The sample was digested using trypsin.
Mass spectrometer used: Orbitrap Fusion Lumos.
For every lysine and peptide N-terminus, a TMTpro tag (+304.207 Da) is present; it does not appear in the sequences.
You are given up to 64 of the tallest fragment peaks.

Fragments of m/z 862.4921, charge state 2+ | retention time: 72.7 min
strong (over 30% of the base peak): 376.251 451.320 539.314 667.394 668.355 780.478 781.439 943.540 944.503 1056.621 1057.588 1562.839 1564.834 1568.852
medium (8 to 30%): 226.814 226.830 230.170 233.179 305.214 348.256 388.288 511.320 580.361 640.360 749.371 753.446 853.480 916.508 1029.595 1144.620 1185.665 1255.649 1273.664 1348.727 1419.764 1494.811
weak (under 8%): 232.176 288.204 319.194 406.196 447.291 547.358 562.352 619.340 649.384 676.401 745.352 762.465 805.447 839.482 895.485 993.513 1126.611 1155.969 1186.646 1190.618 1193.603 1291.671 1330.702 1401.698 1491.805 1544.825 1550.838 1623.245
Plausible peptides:
#1 AYELYLSEK: almost certain
Modifications: only the fixed ones; Molecular formula: C68[13C]14H128N12[15N]4O23; Precursor mass error: +0.4 ppm; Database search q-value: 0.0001; Neutral mass: 1722.970 Da; Stretches of unproven order: none
Labelled peaks: whole tag = 305.214, a1 = 348.256, b1 = 376.251, internal YEL = 406.196, y1 = 451.320, a2 = 511.320, b2 = 539.314, y2-H2O = 562.352, y2 = 580.361, a3 = 640.360, y3-H2O = 649.384, y3 = 667.394, b3 = 668.355, a4 = 753.446, y4-H2O = 762.465, y4 = 780.478, b4 = 781.439, precursor-H2O²⁺ = 853.480, a5 = 916.508, y5 = 943.540, b5 = 944.503, a6 = 1029.595, y6 = 1056.621, b6 = 1057.588, b7-H2O = 1126.611, b7 = 1144.620, y7 = 1185.665, b8-H2O = 1255.649, b8 = 1273.664, y8 = 1348.727